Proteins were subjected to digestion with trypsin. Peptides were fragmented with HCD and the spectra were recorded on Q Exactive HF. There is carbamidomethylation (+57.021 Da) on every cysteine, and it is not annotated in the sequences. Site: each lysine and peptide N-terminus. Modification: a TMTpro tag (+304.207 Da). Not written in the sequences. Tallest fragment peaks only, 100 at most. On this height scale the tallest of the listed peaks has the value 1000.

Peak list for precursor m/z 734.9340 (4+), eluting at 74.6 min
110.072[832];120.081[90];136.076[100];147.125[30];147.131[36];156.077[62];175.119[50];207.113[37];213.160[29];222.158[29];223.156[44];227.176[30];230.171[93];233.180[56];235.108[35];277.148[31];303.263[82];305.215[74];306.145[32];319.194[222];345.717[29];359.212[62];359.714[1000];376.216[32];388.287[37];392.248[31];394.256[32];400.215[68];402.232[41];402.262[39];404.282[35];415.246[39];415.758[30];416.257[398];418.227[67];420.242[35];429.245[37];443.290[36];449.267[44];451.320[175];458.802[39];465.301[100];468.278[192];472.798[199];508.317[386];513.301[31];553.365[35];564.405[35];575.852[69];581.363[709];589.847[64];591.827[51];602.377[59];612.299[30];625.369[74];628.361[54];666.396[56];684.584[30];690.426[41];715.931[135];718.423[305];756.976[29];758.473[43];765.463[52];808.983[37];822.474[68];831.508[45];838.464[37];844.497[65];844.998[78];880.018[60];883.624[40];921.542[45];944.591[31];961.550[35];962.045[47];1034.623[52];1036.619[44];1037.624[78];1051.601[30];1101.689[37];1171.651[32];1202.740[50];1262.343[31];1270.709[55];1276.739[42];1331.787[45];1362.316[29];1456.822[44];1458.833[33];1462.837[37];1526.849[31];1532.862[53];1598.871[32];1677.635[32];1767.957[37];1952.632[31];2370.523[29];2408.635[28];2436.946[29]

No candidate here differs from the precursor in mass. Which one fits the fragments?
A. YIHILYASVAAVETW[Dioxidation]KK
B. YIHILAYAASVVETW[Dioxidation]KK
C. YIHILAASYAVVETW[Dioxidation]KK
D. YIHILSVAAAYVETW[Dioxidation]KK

B, YIHILAYAASVVETW[Dioxidation]KK.

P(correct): 90%
Annotation:
ion	m/z
b3^2+	359.714
Imm-H	110.072
b2	581.363
b4^2+	416.257
b6^2+	508.317
b3	718.423
b5^2+	472.798
b1	468.278
y1	451.320
y6^2+	715.931
Imm-Y	136.076
y9^2+ M+1	844.998
whole tag	305.215
b8^2+	625.369
y9^2+	844.497
b7^2+	589.847
y10^2+	880.018
y5^2+	666.396
y7^2+	765.463
y4	1202.740
y11^2+ M+1	962.045
y5	1331.787
b4	831.508
a3	690.426
y2	883.624
y8^2+	808.983
y3	1101.689
internal-AY-28	207.113
a2	553.365
internal-AY	235.108
y11^2+	961.550
internal-AYA	306.145
b5	944.591
internal-IL	227.176